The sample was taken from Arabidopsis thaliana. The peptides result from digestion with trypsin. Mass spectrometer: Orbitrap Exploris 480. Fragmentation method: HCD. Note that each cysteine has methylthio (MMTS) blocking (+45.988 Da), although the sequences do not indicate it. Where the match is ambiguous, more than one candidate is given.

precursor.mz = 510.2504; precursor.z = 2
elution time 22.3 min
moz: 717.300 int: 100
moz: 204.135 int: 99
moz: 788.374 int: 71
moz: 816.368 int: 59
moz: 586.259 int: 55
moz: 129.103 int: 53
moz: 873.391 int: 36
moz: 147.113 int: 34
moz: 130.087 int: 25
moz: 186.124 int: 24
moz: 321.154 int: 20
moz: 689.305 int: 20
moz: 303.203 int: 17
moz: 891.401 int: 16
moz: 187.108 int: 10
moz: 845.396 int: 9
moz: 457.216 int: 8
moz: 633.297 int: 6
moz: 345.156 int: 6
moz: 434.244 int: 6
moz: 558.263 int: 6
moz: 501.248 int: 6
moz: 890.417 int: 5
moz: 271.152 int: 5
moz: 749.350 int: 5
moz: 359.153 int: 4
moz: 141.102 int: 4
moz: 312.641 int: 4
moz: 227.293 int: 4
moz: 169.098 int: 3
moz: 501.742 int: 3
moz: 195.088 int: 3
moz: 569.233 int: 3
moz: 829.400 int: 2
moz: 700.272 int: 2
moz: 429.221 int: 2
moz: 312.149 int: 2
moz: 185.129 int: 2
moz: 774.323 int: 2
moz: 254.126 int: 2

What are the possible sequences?
GGRGEEMVGK [99%]

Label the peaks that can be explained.
y1 at 147.113 | y2 at 204.135 | y3 at 303.203 | y4 at 434.244 | y7 at 749.350 | b3 at 271.152 | b5 at 457.216 | b6 at 586.259 | b7 at 717.300 | b7²⁺ at 359.153 | b8 at 816.368 | b9 at 873.391 | y1-H2O at 129.103 | y1-NH3 at 130.087 | y2-H2O at 186.124 | y2-NH3 at 187.108 | b3-NH3 at 254.126 | b6-NH3 at 569.233 | b7-NH3 at 700.272 | a5 at 429.221 | a6 at 558.263 | a7 at 689.305 | a8 at 788.374 | a9 at 845.396 | parent-H2O²⁺ at 501.248 | parent-NH3²⁺ at 501.742

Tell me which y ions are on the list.
y1, y2, y3, y4 and y7.